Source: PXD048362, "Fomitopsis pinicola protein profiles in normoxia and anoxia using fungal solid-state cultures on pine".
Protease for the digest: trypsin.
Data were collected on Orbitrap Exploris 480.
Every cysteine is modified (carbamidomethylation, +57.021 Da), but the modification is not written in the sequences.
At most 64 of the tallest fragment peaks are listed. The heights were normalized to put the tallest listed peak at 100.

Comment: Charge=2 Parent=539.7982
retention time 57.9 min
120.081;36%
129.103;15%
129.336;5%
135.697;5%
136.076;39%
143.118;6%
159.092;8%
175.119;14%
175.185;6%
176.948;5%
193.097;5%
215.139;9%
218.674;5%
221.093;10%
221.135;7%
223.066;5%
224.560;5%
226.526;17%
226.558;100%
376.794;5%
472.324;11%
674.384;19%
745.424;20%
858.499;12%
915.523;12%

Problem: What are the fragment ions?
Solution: 175.119: y1, 472.324: y4, 674.384: y6, 745.424: y7, 858.499: y8, 915.523: y9, 221.093: b2, 193.097: a2, 136.076: Y immonium

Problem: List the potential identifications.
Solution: YGLASDALLR [very high]

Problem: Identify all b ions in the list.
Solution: b2.